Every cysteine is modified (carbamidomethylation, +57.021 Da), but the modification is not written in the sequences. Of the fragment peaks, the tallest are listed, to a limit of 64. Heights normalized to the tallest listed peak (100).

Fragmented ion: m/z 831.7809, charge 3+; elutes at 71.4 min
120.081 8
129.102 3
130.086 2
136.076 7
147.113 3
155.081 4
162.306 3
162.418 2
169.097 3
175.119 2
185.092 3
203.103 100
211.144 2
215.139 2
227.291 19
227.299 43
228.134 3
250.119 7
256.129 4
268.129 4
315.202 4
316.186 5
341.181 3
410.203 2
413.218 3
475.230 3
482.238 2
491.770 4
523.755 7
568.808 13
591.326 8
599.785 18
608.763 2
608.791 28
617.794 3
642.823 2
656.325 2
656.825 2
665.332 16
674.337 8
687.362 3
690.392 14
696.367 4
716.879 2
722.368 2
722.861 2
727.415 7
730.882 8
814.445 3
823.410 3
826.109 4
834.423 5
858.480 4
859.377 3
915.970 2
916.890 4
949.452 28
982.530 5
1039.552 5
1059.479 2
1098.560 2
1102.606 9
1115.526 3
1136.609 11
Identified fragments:
| m/z | ion |
|---|---|
| 690.39 | b6 |
| 568.81 | y12^2 |
| 1136.61 | y12 |
| 1102.61 | b10 |
| 120.08 | immonium F |
| 591.33 | b5 |
| 727.42 | y7 |
| 982.53 | y10 |
| 1039.55 | y11 |
| 315.20 | y3 |
| 858.48 | b8 |
| 696.37 | y15^2 |
| 826.11 | prec-NH3^3 |
| 256.13 | int. PGT |
| 491.77 | y10^2 |
| 687.36 | y15-H2O^2 |
| 814.45 | y8 |
| 147.11 | y1 |
| 129.10 | y1-H2O |
| 341.18 | b3 |
| 413.22 | int. PAPF |
| 410.20 | int. PGTPG |
| 130.09 | y1-NH3 |
Peptide call: [+42.0106]-AQVLHVPAPFPGTPGPASPPAFPAK
Certainty: 0.99
Other candidates: none in contention
PTMs: acetylation on the N-terminus
Elemental formula: C119H177N29O30
Calculated monoisotopic mass: 2492.3216 Da
Matched intensity: 25%
Taxon: Homo sapiens
Precursor neutral mass: 2492.321 Da
Residues the ladder does not order: A1-V3, L4-H5, P7-A8, P9-F10, P11-T13, P16-A17, P19-F22, P23-A24

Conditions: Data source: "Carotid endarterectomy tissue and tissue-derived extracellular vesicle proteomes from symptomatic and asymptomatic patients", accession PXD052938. Source species: Homo sapiens. Cleaved with trypsin. Data were collected with HCD fragmentation on Orbitrap Exploris 480.